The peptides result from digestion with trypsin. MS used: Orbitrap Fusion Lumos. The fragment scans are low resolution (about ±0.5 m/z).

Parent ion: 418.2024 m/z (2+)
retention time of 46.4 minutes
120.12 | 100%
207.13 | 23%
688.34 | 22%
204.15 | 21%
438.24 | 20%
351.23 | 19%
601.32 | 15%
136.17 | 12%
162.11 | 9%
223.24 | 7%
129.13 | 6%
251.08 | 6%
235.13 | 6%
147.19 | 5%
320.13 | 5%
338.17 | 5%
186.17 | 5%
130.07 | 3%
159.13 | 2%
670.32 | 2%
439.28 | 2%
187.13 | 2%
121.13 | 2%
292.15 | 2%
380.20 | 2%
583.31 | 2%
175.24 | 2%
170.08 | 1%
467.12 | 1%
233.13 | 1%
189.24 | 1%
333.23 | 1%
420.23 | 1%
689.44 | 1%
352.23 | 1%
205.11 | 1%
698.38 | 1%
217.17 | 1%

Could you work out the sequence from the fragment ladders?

The neutral mass of the precursor (m/z 418.2024, 2+) is 834.390 Da.

y ions, from the C-terminus, starting at water plus a proton (19.018):
y1 147.19: +128.17 = K/Q
y2 204.15: +56.96 = G
y3 351.23: +147.08 = F
y4 438.24: +87.01 = S
y5 601.32: +163.08 = Y
y6 688.34: +87.02 = S
From the final y ion to the full peptide (MH+): 147.06 = F

FSYSFGK matches; calculated mass 834.391 Da. The mass differences alone cannot distinguish K from Q.

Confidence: 99%
Peak assignments: y1 at 147.19; y2 at 204.15; y3 at 351.23; y4 at 438.24; y5 at 601.32; y6 at 688.34; b2 at 235.13; y1-H2O at 129.13; y2-H2O at 186.17; a2 at 207.13; imm. Y at 136.17; y3 13C at 352.23; y4 13C at 439.28